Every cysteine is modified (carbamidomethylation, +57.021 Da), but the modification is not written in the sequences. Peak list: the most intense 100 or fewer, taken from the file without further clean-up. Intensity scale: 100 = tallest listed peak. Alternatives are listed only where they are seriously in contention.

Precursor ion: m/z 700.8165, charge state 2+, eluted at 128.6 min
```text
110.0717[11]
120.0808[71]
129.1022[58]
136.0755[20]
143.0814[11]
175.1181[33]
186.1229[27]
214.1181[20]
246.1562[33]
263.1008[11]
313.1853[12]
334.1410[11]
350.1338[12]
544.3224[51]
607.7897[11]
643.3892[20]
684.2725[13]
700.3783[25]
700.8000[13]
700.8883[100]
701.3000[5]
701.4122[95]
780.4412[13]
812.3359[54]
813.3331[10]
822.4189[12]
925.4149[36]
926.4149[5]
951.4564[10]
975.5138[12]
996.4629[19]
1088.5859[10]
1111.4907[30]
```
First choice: AAFDALQDCYAR
Certainty: near certain, 99%
Modifications: only the fixed ones; Monoisotopic mass: 1399.6190 Da; Precursor error: -0.4 ppm; Protein's organism: Pseudomonas putida; Residues whose order the peaks leave open: D8-Y10
Peak identities: imm. F at 120.08; imm. Y at 136.08; b2 at 143.08; y1 at 175.12; y2 at 246.16; internal FD at 263.10; internal ALQ at 313.19; internal AFD at 334.14; y5 at 684.27; y6 at 812.34; y6 isotope at 813.33; y7 at 925.41; y7 isotope at 926.41; y8 at 996.46; y9 at 1111.49

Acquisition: Sample: Pseudomonas putida KT2440. Digestion protease: trypsin. Data were collected on LTQ Orbitrap XL.